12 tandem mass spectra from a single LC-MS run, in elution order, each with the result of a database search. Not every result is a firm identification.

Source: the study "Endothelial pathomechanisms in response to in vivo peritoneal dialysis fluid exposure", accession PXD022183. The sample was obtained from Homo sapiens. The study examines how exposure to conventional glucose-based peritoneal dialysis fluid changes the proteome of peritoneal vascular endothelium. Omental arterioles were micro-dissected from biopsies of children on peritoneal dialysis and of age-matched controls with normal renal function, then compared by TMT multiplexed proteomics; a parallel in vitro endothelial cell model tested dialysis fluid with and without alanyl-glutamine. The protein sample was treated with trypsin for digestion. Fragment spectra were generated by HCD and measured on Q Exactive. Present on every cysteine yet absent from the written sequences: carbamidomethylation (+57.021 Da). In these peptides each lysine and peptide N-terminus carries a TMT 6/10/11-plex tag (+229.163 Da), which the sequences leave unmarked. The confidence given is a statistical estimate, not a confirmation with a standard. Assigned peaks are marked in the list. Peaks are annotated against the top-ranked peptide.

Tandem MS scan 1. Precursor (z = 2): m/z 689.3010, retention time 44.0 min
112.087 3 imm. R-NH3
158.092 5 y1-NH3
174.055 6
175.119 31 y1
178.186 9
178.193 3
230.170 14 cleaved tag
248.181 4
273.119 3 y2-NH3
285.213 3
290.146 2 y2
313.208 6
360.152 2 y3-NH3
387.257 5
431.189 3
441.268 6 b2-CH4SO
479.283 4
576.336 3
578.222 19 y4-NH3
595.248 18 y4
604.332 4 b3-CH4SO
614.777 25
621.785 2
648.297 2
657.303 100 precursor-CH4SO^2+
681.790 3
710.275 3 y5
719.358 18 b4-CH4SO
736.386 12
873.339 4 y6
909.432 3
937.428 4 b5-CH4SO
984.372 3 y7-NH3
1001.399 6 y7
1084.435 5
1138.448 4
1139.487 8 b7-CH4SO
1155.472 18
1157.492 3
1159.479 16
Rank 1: M[Oxidation]QYDW[Dioxidation]SDR, probability 90%
Modifications: oxidation on M1 and dioxidation on W5
Intensity explained: 65%
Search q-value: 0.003
Residues whose order the peaks leave open: W5-S6

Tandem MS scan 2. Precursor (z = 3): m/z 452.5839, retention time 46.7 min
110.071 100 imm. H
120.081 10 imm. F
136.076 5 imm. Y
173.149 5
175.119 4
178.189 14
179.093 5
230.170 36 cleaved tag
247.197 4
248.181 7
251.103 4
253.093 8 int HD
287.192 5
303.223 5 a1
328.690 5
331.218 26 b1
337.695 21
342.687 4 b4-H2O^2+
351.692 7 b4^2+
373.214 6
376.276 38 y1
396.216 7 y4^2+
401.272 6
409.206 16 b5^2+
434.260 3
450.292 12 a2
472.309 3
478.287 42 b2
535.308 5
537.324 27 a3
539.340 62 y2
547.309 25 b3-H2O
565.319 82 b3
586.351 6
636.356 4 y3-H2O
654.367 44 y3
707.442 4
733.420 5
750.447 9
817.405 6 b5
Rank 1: TFSHDYK, probability 99%
Modifications: only the fixed ones
Intensity explained: 82%
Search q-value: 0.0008
Termini: one end was not made by the enzyme
Residues whose order the peaks leave open: none

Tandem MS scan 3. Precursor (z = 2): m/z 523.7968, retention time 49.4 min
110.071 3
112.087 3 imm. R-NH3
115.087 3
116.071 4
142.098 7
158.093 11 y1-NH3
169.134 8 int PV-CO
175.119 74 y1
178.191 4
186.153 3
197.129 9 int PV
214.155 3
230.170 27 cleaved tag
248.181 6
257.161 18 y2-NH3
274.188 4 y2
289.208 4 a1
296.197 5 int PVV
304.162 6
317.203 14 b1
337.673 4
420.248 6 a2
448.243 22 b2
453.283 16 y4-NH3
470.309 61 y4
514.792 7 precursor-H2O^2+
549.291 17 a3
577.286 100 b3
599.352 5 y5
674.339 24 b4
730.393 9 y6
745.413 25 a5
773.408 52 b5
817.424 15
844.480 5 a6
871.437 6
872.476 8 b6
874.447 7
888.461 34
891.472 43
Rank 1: SMEPVVR, probability 99%
Modifications: only the fixed ones
Intensity explained: 78%
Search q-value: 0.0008
Termini: one end was not made by the enzyme
Residues whose order the peaks leave open: none

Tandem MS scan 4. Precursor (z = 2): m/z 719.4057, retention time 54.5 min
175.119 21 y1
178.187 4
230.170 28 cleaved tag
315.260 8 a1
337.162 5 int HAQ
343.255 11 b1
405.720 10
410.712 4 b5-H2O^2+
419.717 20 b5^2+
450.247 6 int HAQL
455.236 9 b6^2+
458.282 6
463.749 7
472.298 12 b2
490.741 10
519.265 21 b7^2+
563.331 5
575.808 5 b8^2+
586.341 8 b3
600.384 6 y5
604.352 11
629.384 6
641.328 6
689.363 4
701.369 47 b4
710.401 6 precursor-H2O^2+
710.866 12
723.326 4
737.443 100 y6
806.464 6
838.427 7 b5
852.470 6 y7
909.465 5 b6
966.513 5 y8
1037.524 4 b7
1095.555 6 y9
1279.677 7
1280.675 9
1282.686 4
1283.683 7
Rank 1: LENN[Deamidated]HAQLLR, probability 99%
Modifications: deamidation on N4
Intensity explained: 75%
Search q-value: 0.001
Residues whose order the peaks leave open: none

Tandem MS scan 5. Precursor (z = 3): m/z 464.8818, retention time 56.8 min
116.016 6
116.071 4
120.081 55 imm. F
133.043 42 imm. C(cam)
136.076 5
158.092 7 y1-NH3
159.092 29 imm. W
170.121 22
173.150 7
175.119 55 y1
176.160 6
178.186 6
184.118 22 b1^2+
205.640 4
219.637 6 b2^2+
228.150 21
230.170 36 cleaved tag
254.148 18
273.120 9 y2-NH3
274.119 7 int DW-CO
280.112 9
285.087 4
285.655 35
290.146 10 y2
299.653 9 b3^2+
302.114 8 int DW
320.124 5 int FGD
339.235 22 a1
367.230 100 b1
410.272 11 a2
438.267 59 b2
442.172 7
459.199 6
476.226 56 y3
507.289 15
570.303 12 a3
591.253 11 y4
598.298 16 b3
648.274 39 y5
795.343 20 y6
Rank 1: HACFGDWDR, probability 99%
Modifications: only the fixed ones
Intensity explained: 79%
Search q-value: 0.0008
Termini: one end was not made by the enzyme
Residues whose order the peaks leave open: none

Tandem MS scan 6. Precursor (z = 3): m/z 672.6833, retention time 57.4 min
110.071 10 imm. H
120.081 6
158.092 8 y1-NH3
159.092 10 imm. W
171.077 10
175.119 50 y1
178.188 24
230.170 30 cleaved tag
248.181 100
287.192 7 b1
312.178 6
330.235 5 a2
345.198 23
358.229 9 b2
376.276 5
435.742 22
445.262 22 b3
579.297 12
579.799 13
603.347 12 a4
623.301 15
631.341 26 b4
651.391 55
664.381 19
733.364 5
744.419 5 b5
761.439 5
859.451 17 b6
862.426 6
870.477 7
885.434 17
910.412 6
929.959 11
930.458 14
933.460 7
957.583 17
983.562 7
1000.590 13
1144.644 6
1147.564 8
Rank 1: GASWIDTADGSANHRAR via the M+2 peak, probability 75%

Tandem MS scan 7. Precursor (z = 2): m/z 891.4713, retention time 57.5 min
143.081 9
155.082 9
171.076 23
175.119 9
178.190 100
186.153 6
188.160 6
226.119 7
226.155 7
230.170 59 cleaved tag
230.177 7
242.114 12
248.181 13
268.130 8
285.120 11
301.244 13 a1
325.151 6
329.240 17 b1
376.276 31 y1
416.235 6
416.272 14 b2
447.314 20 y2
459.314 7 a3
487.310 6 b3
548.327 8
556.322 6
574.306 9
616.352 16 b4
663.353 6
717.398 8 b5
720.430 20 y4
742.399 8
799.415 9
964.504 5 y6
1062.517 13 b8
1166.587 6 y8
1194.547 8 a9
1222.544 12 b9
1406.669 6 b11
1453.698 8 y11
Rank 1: VSAETTEDCIAK, probability 99%
Modifications: only the fixed ones
Intensity explained: 49%
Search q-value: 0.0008
Termini: one end was not made by the enzyme
Residues whose order the peaks leave open: E7-D8

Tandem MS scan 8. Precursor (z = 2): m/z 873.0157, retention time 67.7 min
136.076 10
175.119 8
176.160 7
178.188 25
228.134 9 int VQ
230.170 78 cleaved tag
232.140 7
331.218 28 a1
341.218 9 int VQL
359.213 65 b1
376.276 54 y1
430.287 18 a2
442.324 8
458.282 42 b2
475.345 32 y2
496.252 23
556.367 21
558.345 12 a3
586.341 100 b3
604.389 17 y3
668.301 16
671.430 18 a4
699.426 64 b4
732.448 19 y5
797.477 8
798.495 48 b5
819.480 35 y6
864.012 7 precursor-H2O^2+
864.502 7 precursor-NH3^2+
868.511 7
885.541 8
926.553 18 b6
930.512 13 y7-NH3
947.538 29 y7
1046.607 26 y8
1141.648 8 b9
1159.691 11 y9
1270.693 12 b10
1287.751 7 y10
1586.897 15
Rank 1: EVQLVQSGAEVK, probability 99%
Modifications: only the fixed ones
Intensity explained: 83%
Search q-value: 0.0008
Termini: one end was not made by the enzyme
Residues whose order the peaks leave open: G8-A9

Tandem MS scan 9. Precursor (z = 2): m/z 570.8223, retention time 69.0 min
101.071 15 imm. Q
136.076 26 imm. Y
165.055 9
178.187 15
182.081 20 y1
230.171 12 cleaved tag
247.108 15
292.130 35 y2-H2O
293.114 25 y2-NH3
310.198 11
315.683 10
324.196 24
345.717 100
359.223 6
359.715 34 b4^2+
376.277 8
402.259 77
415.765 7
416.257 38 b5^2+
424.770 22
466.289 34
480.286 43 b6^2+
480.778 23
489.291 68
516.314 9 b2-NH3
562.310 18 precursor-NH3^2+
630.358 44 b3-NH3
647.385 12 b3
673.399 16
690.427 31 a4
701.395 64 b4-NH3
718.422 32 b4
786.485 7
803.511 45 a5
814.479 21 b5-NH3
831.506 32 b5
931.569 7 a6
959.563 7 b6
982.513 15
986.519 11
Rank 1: RFNALQY, probability 95%
Modifications: only the fixed ones
Intensity explained: 54%
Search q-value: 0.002
Termini: one end was not made by the enzyme
Residues whose order the peaks leave open: R1-N3

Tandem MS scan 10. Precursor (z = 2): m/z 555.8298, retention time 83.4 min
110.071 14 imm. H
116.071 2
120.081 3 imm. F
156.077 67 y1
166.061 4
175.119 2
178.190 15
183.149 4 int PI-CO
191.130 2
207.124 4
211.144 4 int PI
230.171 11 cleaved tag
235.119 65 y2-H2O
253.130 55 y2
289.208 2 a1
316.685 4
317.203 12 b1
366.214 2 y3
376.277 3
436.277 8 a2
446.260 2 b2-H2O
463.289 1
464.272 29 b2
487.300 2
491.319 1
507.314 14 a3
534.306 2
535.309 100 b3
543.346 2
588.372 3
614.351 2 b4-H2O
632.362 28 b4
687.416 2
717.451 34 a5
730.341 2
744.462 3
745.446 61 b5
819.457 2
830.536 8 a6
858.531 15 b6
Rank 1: SFAPILPH, probability 99%
Modifications: only the fixed ones
Intensity explained: 91%
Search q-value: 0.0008
Termini: one end was not made by the enzyme
Residues whose order the peaks leave open: none

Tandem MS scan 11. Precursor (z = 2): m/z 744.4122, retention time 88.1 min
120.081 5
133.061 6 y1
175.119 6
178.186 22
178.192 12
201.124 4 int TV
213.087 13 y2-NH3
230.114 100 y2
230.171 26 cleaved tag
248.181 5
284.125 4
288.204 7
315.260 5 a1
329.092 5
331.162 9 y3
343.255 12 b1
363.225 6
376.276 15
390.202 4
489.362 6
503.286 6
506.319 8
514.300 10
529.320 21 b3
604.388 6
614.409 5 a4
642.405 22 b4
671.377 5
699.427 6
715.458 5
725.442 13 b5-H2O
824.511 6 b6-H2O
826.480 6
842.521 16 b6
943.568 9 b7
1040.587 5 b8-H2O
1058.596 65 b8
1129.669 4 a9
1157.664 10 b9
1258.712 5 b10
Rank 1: LGELTVTDVTPN, probability 99%
Modifications: only the fixed ones
Intensity explained: 71%
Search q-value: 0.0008
Termini: one end was not made by the enzyme
Residues whose order the peaks leave open: G2-E3, T5-V6

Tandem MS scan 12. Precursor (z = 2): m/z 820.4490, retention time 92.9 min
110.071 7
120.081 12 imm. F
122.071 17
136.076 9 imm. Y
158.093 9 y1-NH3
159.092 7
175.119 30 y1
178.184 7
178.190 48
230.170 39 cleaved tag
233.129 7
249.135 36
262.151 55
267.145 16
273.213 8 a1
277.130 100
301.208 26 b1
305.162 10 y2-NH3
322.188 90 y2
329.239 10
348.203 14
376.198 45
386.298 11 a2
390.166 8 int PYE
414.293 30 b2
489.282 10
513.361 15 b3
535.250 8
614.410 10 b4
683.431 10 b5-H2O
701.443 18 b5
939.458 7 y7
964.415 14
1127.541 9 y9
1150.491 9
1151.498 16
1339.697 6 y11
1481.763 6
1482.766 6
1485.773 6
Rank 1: ALVTSPYELDFR, probability 99%
Modifications: only the fixed ones
Intensity explained: 45%
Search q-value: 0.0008
Termini: one end was not made by the enzyme
Residues whose order the peaks leave open: P6-D10